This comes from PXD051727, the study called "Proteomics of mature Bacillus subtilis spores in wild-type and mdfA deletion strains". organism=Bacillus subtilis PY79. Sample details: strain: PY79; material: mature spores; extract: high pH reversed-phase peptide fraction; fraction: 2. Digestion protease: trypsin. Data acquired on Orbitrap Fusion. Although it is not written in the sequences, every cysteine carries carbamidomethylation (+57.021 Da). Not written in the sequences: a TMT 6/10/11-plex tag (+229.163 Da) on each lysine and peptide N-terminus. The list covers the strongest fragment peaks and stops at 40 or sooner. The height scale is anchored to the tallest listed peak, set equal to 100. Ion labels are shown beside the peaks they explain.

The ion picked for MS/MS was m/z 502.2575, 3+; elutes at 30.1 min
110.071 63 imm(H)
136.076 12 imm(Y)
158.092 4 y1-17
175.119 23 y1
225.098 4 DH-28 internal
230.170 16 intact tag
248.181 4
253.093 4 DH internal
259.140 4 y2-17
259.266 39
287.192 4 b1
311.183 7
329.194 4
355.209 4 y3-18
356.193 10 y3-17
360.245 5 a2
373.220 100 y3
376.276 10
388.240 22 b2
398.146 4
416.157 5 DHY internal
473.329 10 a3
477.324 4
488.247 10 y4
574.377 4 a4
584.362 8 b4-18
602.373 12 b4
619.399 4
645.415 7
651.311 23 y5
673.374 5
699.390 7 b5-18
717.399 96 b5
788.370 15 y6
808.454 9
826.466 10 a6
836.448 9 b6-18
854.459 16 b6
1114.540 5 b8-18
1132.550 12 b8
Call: GTLTDHYDPTR
Assignment confidence: 0.99
Modified residues: only the fixed ones | Theoretical neutral mass: 1503.7521 Da | Precursor error: -0.9 ppm | Matched intensity: 84% | Cleavages seen: 8 of 10 | Species: Bacillus subtilis | Observed mass: 1503.751 Da